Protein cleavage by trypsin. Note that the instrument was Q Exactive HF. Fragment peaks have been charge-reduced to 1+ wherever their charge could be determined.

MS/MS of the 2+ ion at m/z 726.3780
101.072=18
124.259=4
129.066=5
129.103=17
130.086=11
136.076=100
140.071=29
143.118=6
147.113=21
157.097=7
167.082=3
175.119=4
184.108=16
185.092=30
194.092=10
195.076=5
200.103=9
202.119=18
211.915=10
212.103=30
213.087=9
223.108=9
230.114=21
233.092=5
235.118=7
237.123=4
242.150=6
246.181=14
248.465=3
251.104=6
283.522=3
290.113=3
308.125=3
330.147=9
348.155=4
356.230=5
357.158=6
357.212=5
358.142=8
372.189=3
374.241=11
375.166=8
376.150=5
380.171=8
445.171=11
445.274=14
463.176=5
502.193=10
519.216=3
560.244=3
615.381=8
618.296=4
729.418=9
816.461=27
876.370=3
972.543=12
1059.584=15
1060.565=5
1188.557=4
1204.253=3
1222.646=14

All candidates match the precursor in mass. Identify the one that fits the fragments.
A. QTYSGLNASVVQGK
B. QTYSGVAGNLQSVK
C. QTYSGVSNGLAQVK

C
The number of matched b and y ions is 5 for A, 7 for B and 11 for C.

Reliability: 0.99
Matched peaks:
m/z 136.076: immonium Y
m/z 212.103: b2-18
m/z 816.461: y8
m/z 147.113: y1
m/z 230.114: b2
m/z 202.119: a2
m/z 101.072: a1
m/z 129.103: y1-18
m/z 1059.584: y11
m/z 445.274: y4
m/z 246.181: y2
m/z 1222.646: y12
m/z 972.543: y10
m/z 130.086: y1-17
m/z 374.241: y3
m/z 200.103: internal AQ
m/z 223.108: internal YS-28
m/z 729.418: y7
m/z 213.087: b2-17
m/z 615.381: y6
m/z 375.166: b3-18
m/z 157.097: internal GV
m/z 251.104: internal YS
m/z 242.150: internal GLA
m/z 357.212: y3-17
m/z 463.176: b4-17
m/z 356.230: y3-18
m/z 376.150: b3-17
m/z 233.092: internal YS-18
m/z 618.296: b6-18
m/z 1188.557: b12-18
m/z 876.370: b9-18
m/z 290.113: internal YSG-18
m/z 308.125: internal YSG
m/z 372.189: internal SNGL
m/z 519.216: b5-18